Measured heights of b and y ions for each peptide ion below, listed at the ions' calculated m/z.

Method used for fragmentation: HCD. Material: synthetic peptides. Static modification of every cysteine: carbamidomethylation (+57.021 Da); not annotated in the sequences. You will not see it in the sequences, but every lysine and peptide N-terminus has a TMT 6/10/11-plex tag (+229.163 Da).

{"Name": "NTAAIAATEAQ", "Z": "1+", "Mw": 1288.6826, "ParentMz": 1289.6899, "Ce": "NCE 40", "mz_values": [842.493, 771.456, 700.419, 587.335, 516.298, 445.261, 344.213, 218.114, 147.076], "intensity_values": [2, 10, 22, 98, 100, 60, 48, 3, 4], "annotation": ["b7", "b6", "b5", "b4", "b3", "b2", "b1", "y2", "y1"]}

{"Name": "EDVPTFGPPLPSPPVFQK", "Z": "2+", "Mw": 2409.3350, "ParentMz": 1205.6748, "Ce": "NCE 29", "mz_values": [1937.110, 1838.041, 1759.947, 1740.989, 1639.941, 1492.873, 1466.773, 1435.851, 1338.798, 1282.688, 1241.745, 1128.661, 1072.551, 1031.609, 975.498, 969.059, 944.577, 919.524, 918.477, 847.524, 820.474, 771.409, 746.940, 718.429, 670.361, 651.403, 573.308, 504.334, 474.240, 376.276, 359.213], "intensity_values": [6, 36, 3, 2, 8, 52, 21, 58, 19, 47, 4, 100, 10, 7, 64, 3, 76, 39, 48, 6, 3, 22, 4, 30, 6, 18, 85, 14, 66, 27, 7], "annotation": ["y16", "y15", "b15", "y14", "y13", "y12", "b12", "y11", "y10", "b10", "y9", "y8", "b8", "y7", "b7", "y16^2", "y6", "y15^2", "b6", "y5", "y13^2", "b5", "y12^2", "y11^2", "b4", "y3", "b3", "y2", "b2", "y1", "b1"]}

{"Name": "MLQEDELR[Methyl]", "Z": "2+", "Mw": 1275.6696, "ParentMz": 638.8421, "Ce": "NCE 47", "mz_values": [975.465, 916.473, 846.423, 803.389, 731.396, 675.331, 602.353, 546.288, 474.295, 431.261, 361.211, 302.219, 189.135], "intensity_values": [4, 4, 29, 2, 8, 2, 21, 8, 40, 33, 68, 61, 100], "annotation": ["b6", "y7", "b5", "y6", "b4", "y5", "b3", "y4", "b2", "y3", "b1", "y2", "y1"]}